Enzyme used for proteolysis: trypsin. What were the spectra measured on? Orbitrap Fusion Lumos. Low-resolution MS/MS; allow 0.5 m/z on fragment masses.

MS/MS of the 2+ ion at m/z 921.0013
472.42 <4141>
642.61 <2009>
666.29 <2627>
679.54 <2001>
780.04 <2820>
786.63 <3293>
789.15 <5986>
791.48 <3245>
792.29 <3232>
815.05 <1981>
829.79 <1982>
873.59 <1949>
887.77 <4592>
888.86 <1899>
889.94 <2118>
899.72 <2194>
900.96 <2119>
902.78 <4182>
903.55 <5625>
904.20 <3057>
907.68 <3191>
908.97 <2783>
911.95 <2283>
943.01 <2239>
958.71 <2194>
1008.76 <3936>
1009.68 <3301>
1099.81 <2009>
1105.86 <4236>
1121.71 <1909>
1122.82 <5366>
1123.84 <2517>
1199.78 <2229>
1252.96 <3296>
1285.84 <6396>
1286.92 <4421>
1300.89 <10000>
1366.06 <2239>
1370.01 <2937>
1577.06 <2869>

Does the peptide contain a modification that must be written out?
The answer is no.

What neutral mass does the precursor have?
1839.988 Da, found by subtracting 1.00728 from the m/z and multiplying the difference by 2.

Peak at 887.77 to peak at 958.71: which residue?
They sit 70.94 apart, and that matches alanine (A) (residue mass 71.04).

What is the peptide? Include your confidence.
FQTVLFFATGSGISPIR, high, 99%

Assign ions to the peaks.
- 472.42: y4
- 642.61: y6
- 786.63: y8
- 887.77: y9
- 888.86: y9 isotope
- 958.71: y10
- 1105.86: y11
- 1199.78: b11
- 1252.96: y12
- 1366.06: y13
- 1370.01: b13

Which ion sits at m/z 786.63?
m/z 786.63 is assigned as y8, that is, the last 8 residues (GSGISPIR), charge 1+.